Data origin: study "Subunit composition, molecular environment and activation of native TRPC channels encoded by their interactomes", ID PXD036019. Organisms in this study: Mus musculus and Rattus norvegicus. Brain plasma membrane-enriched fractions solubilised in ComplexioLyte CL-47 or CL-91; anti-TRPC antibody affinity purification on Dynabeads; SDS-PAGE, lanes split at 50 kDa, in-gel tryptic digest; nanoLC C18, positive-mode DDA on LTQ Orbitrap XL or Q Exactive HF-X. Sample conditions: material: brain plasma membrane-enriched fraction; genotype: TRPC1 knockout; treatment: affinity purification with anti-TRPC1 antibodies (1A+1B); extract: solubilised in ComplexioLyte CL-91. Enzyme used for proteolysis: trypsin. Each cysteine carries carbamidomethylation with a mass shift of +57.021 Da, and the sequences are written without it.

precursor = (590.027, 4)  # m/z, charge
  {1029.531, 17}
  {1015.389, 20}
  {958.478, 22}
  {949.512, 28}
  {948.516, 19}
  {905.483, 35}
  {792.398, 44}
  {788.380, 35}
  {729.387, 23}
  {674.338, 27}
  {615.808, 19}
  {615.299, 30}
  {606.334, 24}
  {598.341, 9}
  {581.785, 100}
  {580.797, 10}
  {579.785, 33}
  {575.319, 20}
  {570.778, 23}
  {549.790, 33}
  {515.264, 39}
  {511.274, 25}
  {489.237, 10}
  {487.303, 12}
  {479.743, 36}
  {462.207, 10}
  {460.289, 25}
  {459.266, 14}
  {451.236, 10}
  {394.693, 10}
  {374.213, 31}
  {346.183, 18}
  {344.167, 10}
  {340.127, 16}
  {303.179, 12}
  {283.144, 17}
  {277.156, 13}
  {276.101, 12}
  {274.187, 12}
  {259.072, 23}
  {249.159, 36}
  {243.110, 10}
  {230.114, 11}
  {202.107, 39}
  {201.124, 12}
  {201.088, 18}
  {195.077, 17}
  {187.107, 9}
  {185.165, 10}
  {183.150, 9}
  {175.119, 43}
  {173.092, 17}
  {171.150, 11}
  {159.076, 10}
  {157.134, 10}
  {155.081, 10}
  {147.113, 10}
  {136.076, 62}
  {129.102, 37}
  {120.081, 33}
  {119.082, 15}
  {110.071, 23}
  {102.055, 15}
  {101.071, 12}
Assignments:
136.076 → imm(Y)
175.119 → y1
515.264 → y9++
249.159 → a2
479.743 → y8++
788.380 → y6
579.785 → y10++
374.213 → y3
615.299 → y11++
674.338 → y5
511.274 → y4
110.071 → imm(H)
570.778 → y10-H2O++
958.478 → y8
1015.389 → b9
615.808 → y11++ M+1
346.183 → b3-H2O
201.088 → int. AE
1029.531 → y9
173.092 → int. AE-CO
102.055 → imm(E)
277.156 → b2
101.071 → imm(Q)
303.179 → y2
394.693 → y6++
Possible peptides:
1) LYSSM[Oxidation]SDTNLAEAGLNYHAQR | 99%
Mods: oxidation on M5; Calculated mass: 2356.0754 Da; Explained intensity: 45%; Cleavages seen: 12 of 20; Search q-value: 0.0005; Observed mass: 2356.079 Da